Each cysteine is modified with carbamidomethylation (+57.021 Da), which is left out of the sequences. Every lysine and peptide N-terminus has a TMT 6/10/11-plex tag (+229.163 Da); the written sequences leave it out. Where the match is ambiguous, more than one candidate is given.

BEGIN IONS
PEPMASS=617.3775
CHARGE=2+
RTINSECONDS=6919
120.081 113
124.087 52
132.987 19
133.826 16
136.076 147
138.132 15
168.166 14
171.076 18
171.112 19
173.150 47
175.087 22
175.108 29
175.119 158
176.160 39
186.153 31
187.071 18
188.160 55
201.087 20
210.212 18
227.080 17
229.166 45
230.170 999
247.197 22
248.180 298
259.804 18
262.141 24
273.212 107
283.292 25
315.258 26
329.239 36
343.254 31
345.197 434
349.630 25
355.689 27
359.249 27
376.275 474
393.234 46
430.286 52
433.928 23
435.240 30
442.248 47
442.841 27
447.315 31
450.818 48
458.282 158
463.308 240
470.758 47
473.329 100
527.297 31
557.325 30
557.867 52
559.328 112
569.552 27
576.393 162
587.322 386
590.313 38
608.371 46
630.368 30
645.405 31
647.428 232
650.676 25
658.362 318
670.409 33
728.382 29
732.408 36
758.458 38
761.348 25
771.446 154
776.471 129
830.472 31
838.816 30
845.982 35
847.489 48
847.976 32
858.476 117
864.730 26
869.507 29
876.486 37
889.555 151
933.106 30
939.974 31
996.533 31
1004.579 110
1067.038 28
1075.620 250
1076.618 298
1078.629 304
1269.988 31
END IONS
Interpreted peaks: {"y1": 376.275, "y2": 463.308, "y3": 576.393, "y4": 647.428, "y5": 776.471, "y6": 889.555, "b1": 345.197, "b2": 458.282, "b3": 587.322, "b4": 658.362, "b5": 771.446, "b6": 858.476, "y1-NH3": 359.249, "y5-H2O": 758.458, "a2": 430.286, "a3": 559.328, "a4": 630.368, "prec-H2O++": 608.371, "int(EA)": 201.087, "cleaved tag": 230.170}
First choice: DLEALSK, high, 99%
Modified residues: only the fixed ones; Formula: C49[13C]8H98N10[15N]2O17; Monoisotopic mass: 1232.7382 Da; Mass error: +1.8 ppm; Explained intensity: 54%; Bonds covered: 6 of 6; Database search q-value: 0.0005; Source protein: Dystonin (DST, Q03001); Location: 5254-5260; Protein's organism: Homo sapiens; Residues the ladder does not order: none

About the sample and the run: In terms of species, the sample is from Homo sapiens. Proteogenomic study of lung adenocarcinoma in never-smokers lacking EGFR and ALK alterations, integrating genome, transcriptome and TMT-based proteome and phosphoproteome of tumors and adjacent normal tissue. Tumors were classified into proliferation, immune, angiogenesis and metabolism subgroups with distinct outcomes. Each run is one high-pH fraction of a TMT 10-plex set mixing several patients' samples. Proteins were digested with trypsin. The instrument was Q Exactive, and the fragmentation method was HCD.